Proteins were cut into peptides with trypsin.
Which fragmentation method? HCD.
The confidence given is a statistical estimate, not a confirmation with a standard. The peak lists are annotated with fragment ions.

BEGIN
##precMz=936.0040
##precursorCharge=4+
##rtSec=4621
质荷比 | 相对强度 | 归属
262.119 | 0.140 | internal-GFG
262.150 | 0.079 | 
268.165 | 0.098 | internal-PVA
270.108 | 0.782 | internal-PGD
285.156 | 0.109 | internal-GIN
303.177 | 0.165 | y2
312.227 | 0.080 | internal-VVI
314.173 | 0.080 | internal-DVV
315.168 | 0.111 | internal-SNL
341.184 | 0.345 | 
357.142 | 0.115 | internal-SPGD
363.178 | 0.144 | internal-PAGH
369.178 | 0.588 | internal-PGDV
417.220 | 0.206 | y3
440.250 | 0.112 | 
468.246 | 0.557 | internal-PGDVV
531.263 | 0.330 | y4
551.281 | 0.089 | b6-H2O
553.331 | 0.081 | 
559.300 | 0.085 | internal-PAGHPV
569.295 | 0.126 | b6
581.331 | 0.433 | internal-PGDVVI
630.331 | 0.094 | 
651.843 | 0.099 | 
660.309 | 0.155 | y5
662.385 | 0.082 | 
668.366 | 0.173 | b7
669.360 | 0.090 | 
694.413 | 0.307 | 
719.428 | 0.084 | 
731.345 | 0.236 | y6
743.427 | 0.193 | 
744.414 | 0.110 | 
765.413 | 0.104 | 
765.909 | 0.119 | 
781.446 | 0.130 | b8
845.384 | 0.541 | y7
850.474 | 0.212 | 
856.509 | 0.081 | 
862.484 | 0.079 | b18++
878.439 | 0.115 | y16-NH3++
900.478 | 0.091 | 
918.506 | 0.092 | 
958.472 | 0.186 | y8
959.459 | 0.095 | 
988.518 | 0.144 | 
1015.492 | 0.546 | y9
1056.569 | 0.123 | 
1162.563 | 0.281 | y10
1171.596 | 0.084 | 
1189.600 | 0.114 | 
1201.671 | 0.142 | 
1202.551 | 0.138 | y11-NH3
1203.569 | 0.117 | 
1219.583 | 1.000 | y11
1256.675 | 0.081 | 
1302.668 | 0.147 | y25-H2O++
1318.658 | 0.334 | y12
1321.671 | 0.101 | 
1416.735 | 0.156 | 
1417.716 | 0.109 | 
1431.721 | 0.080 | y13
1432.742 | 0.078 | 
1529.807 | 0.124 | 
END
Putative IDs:
1) LSPGDVVIIPAGHPVAISASSNLNLVGFGINAENNQR | fairly confident, 90%
Modifications: none | Theoretical neutral mass: 3739.9646 Da | Mass error: +6.0 ppm | Bonds covered: 16 of 36 | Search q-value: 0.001 | Neutral mass: 3739.987 Da | Residues whose order the peaks leave open: L1-V6, I9-S18, A19-N24, Q36-R37